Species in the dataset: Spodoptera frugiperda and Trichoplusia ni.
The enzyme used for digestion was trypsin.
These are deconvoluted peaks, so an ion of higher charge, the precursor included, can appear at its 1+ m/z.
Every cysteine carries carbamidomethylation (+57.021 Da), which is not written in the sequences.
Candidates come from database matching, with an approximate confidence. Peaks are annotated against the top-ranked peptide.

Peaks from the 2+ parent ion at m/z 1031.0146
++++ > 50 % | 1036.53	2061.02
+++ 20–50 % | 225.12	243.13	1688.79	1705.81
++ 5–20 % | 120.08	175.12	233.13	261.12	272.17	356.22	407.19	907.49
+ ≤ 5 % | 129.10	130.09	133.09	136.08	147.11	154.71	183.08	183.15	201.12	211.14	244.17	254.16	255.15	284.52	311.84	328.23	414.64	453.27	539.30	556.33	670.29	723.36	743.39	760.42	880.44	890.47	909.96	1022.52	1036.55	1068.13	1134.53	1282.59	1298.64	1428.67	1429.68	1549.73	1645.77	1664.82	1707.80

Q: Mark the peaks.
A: 175.12 [y1], 272.17 [y2], 556.33 [y4], 760.42 [y6], 907.49 [y7], 1036.53 [y8], 1298.64 [y10], 723.36 [y11++], 1705.81 [y13], 909.96 [y14++], 243.13 [b2], 356.22 [b3], 453.27 [b4], 254.16 [y2-H2O], 255.15 [y2-NH3], 539.30 [y4-NH3], 743.39 [y6-NH3], 890.47 [y7-NH3], 1134.53 [y9-NH3], 1428.67 [y11-NH3], 1688.79 [y13-NH3], 225.12 [b2-H2O], 328.23 [a3], 2061.02 [p], 183.15 [LP-CO internal], 211.14 [LP internal], 233.13 [PY-CO internal], 261.12 [PY internal], 670.29 [PYFFD internal], 120.08 [imm F], 136.08 [imm Y], 1429.68 [y11-NH3 13C]

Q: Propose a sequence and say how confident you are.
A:
- (ac)-SLLPYFFDEFGFQRPR - confident, 99%

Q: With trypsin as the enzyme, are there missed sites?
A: Zero.

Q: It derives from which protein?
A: Heat shock protein (SFRICE013251.2, A0A2H1W1Y8, Spodoptera frugiperda), residues 2 to 17; the same sequence is also encoded elsewhere (other genes: 2).

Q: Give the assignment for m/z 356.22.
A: Ion: b3. m/z: 356.22. Corresponds to the first 3 residues (SLL), charge 1+.

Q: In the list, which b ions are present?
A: b2, b3 and b4.